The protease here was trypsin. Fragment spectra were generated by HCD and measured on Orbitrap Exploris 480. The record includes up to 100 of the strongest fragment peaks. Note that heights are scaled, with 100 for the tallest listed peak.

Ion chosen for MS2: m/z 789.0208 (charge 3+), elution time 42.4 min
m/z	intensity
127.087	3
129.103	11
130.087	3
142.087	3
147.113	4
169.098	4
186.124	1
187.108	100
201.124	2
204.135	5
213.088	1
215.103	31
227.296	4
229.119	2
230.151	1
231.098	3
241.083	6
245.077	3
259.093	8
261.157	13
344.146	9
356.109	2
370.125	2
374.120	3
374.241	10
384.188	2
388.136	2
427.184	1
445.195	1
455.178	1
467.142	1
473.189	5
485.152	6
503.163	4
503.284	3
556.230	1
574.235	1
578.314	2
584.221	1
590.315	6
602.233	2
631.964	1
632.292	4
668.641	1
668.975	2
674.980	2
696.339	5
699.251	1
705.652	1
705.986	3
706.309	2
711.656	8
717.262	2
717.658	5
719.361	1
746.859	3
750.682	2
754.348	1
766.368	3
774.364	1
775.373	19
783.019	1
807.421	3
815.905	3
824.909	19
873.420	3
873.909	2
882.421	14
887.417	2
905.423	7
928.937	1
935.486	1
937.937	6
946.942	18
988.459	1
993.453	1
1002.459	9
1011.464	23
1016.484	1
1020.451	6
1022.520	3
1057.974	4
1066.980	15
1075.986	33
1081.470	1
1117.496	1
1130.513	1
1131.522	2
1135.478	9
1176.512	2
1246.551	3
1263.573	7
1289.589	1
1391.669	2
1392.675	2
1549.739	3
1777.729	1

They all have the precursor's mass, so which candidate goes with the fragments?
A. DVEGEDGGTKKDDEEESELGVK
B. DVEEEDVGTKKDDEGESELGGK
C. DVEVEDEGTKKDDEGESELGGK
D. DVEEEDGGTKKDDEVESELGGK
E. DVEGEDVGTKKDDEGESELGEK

Answer: B
Match counts for b and y ions: 5 for A, 28 for B, 22 for C, 18 for D and 5 for E.

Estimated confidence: high, 99%
Peak annotations: y1 at 147.113; y2 at 204.135; y3 at 261.157; y4 at 374.241; y5 at 503.284; y6 at 590.315; y7 at 719.361; y9 at 905.423; y10 at 1020.451; y11 at 1135.478; y12 at 1263.573; y12++ at 632.292; y13 at 1391.669; y13++ at 696.339; y14++ at 746.859; y15 at 1549.739; y15++ at 775.373; y16++ at 824.909; y17++ at 882.421; y18++ at 946.942; y19++ at 1011.464; y20++ at 1075.986; y20+++ at 717.658; y21+++ at 750.682; b2 at 215.103; b3 at 344.146; b4 at 473.189; b5 at 602.233; b6 at 717.262; b20++ at 1081.470; y1-H2O at 129.103; y1-NH3 at 130.087; y2-H2O at 186.124; y9-H2O at 887.417; y12-NH3 at 1246.551; y15-H2O++ at 766.368; y16-H2O++ at 815.905; y17-H2O++ at 873.420; y17-NH3++ at 873.909; y18-H2O++ at 937.937; y19-H2O++ at 1002.459; y20-H2O++ at 1066.980; b4-H2O at 455.178; b5-H2O at 584.221; b6-H2O at 699.251; a2 at 187.108; a4 at 445.195; a5 at 574.235; precursor-H2O+++ at 783.019; VE-CO internal at 201.124; VE internal at 229.119; TK internal at 230.151; EE-CO internal at 231.098; EE-H2O internal at 241.083; ED internal at 245.077; EE internal at 259.093; EED-H2O internal at 356.109; EEE-H2O internal at 370.125; EED internal at 374.120; EEE internal at 388.136; EEED internal at 503.163; y13 M+1 at 1392.675